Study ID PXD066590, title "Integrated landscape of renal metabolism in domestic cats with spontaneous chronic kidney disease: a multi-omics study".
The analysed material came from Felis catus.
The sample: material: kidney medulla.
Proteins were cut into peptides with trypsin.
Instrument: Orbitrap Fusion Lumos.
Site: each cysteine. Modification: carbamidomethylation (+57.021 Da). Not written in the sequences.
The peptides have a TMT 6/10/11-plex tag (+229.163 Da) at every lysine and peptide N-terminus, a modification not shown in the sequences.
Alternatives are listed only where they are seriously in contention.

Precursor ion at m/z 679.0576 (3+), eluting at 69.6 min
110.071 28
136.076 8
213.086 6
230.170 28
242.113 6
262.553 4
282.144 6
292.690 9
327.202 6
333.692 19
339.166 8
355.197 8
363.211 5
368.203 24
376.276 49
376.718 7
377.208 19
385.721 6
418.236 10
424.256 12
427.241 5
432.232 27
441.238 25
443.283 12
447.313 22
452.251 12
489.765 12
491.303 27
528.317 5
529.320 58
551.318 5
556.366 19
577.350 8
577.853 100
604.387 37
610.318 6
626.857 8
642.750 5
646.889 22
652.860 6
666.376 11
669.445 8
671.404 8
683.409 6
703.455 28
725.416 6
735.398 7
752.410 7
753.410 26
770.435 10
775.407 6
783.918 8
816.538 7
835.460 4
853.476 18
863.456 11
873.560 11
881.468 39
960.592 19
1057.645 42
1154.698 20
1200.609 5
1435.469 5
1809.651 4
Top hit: ALDHSQPPSGLVIDK 99%
Modifications: only the fixed ones; Elemental formula: C85[13C]8H153N21[15N]2O27; Monoisotopic mass: 2034.1515 Da; Mass error: -0.3 ppm; Intensity explained: 74%; Bond coverage: 12 of 14; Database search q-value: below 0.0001; From protein: PDZ and LIM domain 1 (PDLIM1, A0ABI7XWP8); Protein positions: 212-226; Neutral mass: 2034.151 Da; Residues the ladder does not order: A1-D3
What each peak is:
376.276 → y1
491.303 → y2
604.387 → y3
703.455 → y4
816.538 → y5
873.560 → y6
960.592 → y7
1057.645 → y8
1154.698 → y9
577.853 → y9^2
529.320 → b3
666.376 → b4
333.692 → b4^2
753.410 → b5
377.208 → b5^2
881.468 → b6
441.238 → b6^2
489.765 → b7^2
610.318 → b10^2
735.398 → b5-H2O
368.203 → b5-H2O^2
863.456 → b6-H2O
432.232 → b6-H2O^2
725.416 → a5
853.476 → a6
242.113 → int. PSG
282.144 → int. PPS
339.166 → int. PPSG
355.197 → int. PSGL
452.251 → int. PPSGL
551.318 → int. PPSGLV
110.071 → immonium H
230.170 → whole tag